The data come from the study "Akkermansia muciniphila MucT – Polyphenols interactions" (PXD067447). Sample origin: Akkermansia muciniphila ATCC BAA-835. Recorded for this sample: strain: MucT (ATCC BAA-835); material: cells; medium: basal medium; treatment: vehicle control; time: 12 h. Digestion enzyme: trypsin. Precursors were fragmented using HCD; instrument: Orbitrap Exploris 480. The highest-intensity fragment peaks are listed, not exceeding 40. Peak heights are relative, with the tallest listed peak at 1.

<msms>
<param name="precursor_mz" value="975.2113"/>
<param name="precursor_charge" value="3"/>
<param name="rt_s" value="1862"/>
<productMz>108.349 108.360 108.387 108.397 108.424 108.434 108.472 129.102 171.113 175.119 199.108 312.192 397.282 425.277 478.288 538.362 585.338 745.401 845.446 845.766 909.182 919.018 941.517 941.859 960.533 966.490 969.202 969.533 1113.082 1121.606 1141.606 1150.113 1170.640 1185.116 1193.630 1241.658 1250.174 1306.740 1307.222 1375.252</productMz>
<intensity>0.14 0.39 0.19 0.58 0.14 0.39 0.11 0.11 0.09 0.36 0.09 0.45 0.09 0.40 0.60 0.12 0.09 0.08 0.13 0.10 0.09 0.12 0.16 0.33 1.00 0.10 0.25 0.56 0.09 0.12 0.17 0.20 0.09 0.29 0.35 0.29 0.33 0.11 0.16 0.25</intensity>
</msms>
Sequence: TPLIISGPAVVTREQQYDTLRPAIER (fairly high, 90%)
Formula: C129H215N37O40 | Monoisotopic mass: 2922.5927 Da | Mass error: +6.6 ppm | Matched intensity: 54% | Cleavages seen: 10 of 25 | Organism: Akkermansia muciniphila | Order taken from the database: T1-P2, P8-E14, Q15-D18, T19-R21, P22-E25
Fragment annotation:
- 171.113: a(2)
- 175.119: y(1)
- 199.108: b(2)
- 312.192: b(3)
- 397.282: a(4)
- 425.277: b(4)
- 478.288: y(8)++
- 538.362: b(5)
- 585.338: y(5)
- 745.401: y(12)++
- 969.202: prec-H2O+++
- 969.533: prec-NH3+++
- 1113.082: y(19)-NH3++
- 1121.606: y(19)++
- 1141.606: y(20)-NH3++
- 1150.113: y(20)++
- 1185.116: y(21)-NH3++
- 1193.630: y(21)++
- 1241.658: y(22)-NH3++
- 1250.174: y(22)++
- 1375.252: b(25)++